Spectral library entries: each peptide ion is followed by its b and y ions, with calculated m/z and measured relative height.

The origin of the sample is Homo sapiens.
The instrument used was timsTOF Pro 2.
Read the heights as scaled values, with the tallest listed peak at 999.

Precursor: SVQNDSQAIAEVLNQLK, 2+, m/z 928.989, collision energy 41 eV
315.166 364 b3
388.255 589 y3
429.209 357 b4
502.298 827 y4
544.236 430 b5
615.382 999 y5
631.268 734 b6
714.451 370 y6
759.327 311 b7
830.364 364 b8
843.493 450 y7
914.531 139 y8
943.448 509 b9
1014.485 199 b10
1027.615 430 y9
1098.652 298 y10
1143.528 318 b11
1226.710 172 y11
1242.596 377 b12
1313.742 284 y12
1469.723 291 b14

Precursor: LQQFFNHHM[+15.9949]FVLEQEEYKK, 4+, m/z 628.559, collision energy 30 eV
242.150 582 b2
370.208 675 b3
438.271 774 y3
477.232 576 y7++
526.757 615 b8++
533.774 232 y8++
567.314 298 y4
583.309 470 y9++
600.274 390 b9++
673.809 423 b10++
696.356 807 y5
723.343 384 b11++
730.361 582 y11++
779.885 390 b12++
798.890 496 y12++
824.415 999 y6
844.406 443 b13++
867.419 536 y13++
908.435 430 b14++
915.447 66 b7
924.441 516 y14++
953.457 655 y7
972.957 318 b15++
997.975 463 y15++
1066.542 351 y8
1071.509 417 y16++
1165.610 337 y9
1312.678 284 y10

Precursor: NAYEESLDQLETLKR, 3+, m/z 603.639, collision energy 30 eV
303.214 611 y2
349.151 495 b3
444.269 999 y7++
501.783 669 y8++
517.346 322 y4
558.325 438 y9++
601.841 710 y10++
646.388 735 y5
666.362 859 y11++
694.268 190 b6
730.883 520 y12++
759.472 685 y6
812.415 545 y13++
847.933 553 y14++
887.531 405 y7
1002.558 347 y8
1115.642 297 y9
1163.521 297 b10
1202.674 165 y10
1331.717 371 y11

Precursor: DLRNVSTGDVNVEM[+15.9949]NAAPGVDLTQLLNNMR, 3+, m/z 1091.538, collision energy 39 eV
420.202 339 y3
534.245 321 y4
647.329 449 y5
685.363 431 b6
735.890 623 y13++
771.409 926 y14++
806.927 403 y15++
866.402 917 b16++
888.472 440 y7
901.921 788 b17++
989.520 183 y8
1001.988 678 y18++
1028.492 779 b20++
1057.527 449 b10
1142.547 82 b22++
1217.631 541 y10
1257.100 999 b24++
1270.639 339 b12
1313.642 431 b25++
1370.185 467 b26++
1399.681 431 b13
1470.773 440 y13
1484.227 513 b28++

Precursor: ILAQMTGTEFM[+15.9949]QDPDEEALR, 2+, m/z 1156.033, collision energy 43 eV
426.271 999 b4
557.312 116 b5
658.359 473 b6
715.381 389 b7
816.428 221 b8
829.405 452 y7
944.432 347 y8
945.471 463 b9
1072.491 105 y9
1239.575 105 b11
1366.594 463 y11
1367.633 263 b12
1482.660 252 b13
1653.706 389 y14

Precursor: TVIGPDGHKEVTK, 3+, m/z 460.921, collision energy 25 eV
248.160 329 y2
347.229 288 y3
399.727 407 y7++
476.271 185 y4
505.767 354 y9++
517.767 308 b10++
534.278 999 y10++
567.301 238 b11++
583.309 222 b6
590.820 789 y11++
604.366 193 y5
640.354 460 y12++
741.425 201 y6
798.447 132 y7
905.484 222 b9
913.474 312 y8
1010.527 103 y9
1034.526 193 b10
1067.548 45 y10

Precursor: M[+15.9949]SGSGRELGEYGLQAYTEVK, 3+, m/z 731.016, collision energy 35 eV
446.203 999 b9++
476.261 274 y8++
476.271 330 y4
510.724 516 b10++
586.303 644 y10++
592.256 564 b11++
620.767 540 b12++
639.335 354 y5
710.372 185 y6
741.338 701 b14++
834.377 89 b8
838.430 298 y7
906.960 524 y16++
951.515 201 y8
978.987 580 y18++
1008.536 193 y9
1020.441 210 b10
1022.503 628 y19++
1171.599 483 y10
1183.505 177 b11
1300.642 532 y11
1353.610 354 b13
1357.663 89 y12

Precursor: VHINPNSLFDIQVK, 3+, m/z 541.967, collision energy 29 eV
350.219 491 b3
374.240 380 y3
381.698 983 b7++
464.262 180 b4
487.324 439 y4
561.314 391 b5
569.288 602 b10++
602.351 999 y5
675.357 751 b6
749.419 978 y6
762.389 629 b7
862.503 233 y7
875.473 539 b8
949.535 333 y8

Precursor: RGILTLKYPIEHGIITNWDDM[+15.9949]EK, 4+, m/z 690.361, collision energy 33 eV
420.166 445 y6++
423.191 306 y3
440.298 196 b4
473.298 469 b8++
477.187 363 y7++
521.824 263 b9++
527.711 387 y8++
538.218 521 y4
541.346 569 b5
578.366 320 b10++
642.887 296 b11++
653.245 234 y5
654.430 999 b6
737.835 349 y12++
782.525 659 b7
839.324 239 y6
853.012 535 b15++
903.535 239 b16++
907.425 927 y15++
945.588 349 b8
953.367 253 y7
960.557 488 b17++
988.957 478 y16++
1053.004 387 y17++
1053.597 440 b18++
1054.415 124 y8
1109.546 263 y18++
1284.767 110 b11

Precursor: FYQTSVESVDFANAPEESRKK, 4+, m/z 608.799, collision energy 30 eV
311.139 538 b2
437.243 863 y7++
472.762 810 y8++
529.783 999 y9++
540.245 340 b4
565.302 477 y10++
627.277 379 b5
638.836 734 y11++
647.383 757 y5
696.349 674 y12++
726.346 371 b6
745.884 492 y13++
776.426 659 y6
789.400 575 y14++
853.921 628 y15++
855.388 83 b7
873.479 424 y7
903.455 272 y16++
944.516 386 y8
997.495 590 y18++
1058.559 280 y9